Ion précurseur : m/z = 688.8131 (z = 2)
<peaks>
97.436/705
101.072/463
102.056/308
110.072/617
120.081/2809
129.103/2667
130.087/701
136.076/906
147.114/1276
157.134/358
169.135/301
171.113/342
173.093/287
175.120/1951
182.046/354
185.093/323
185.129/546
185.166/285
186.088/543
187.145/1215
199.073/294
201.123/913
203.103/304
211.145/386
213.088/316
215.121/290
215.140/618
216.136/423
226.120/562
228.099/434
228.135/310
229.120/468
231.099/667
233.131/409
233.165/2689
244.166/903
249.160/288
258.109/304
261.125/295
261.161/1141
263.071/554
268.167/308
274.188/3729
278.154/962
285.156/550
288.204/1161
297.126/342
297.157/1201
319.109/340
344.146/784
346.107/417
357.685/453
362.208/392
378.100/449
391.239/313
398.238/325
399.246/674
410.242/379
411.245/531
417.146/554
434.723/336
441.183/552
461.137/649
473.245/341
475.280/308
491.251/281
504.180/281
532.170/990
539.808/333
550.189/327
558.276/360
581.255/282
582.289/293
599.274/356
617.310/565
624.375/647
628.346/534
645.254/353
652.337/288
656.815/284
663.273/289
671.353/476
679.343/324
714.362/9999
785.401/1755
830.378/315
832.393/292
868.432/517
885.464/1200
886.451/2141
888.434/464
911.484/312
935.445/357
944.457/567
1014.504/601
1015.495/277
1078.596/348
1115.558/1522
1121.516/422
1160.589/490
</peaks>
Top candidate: IDDM(ox)TAPPMDVR (confidence 0.99)
Modifications: oxidation on M4 | Chemical formula: C56H93N15O21S2 | Calculated monoisotopic mass: 1375.6112 Da | Mass error: +0.3 ppm | Bonds covered: 8 of 11 | Protein match: Replication protein A 32 kDa subunit (Rpa2, Q62193) | Observed mass: 1375.612 Da
Identified fragments: 714.36: y6; 274.19: y2; 886.45: y8; 175.12: y1; 785.40: y7; 201.12: a2; 344.15: b3; 617.31: y5; 441.18: PPMD internal; 868.43: y8-18; 229.12: b2; 357.69: y6^2; 378.10: DDM(ox) internal; 599.27: b6-64; 645.25: b6-18; 434.72: y8-18^2; 663.27: b6; 656.82: precursor-64^2

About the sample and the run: The sample derives from Mus musculus. Protein cleavage by trypsin. Run on Q Exactive Plus, fragmented with HCD.